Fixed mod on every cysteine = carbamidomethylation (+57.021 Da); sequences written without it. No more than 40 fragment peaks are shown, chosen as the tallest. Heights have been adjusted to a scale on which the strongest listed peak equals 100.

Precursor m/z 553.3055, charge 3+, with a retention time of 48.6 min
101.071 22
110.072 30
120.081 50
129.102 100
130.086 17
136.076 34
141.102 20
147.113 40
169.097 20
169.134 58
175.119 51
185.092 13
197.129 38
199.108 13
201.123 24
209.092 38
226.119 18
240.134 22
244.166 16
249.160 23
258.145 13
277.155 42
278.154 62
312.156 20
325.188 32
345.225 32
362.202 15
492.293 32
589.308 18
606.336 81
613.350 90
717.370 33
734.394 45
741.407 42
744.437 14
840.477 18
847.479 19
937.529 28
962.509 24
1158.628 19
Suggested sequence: NKEKPVDLQNFGLR (confidence 98%)
Molecular formula: C73H120N22O22
Bond coverage: 8 of 13
Protein's organism: Homo sapiens
Observed mass: 1656.895 Da
Peak assignments:
101.071 22 imm(Q)
110.072 30 ?
120.081 50 imm(F)
129.102 100 ?
130.086 17 ?
136.076 34 ?
141.102 20 ?
147.113 40 ?
169.097 20 ?
169.134 58 ?
175.119 51 y1
185.092 13 ?
197.129 38 ?
199.108 13 ?
201.123 24 ?
209.092 38 ?
226.119 18 b2-17
240.134 22 ?
244.166 16 ?
249.160 23 ?
258.145 13 ?
277.155 42 ?
278.154 62 ?
312.156 20 internal PVD
325.188 32 ?
345.225 32 y3
362.202 15 ?
492.293 32 y4
589.308 18 y5-17
606.336 81 y5
613.350 90 ?
717.370 33 y6-17
734.394 45 y6
741.407 42 ?
744.437 14 ?
840.477 18 ?
847.479 19 y7
937.529 28 ?
962.509 24 y8
1158.628 19 y10

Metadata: Sample conditions: material: SDS-PAGE gel band of immunoprecipitate; treatment: immunoprecipitation with monoclonal antibody; extract: antibody pull-down, in-gel digest. The digest was prepared with trypsin. The spectra were recorded with HCD fragmentation.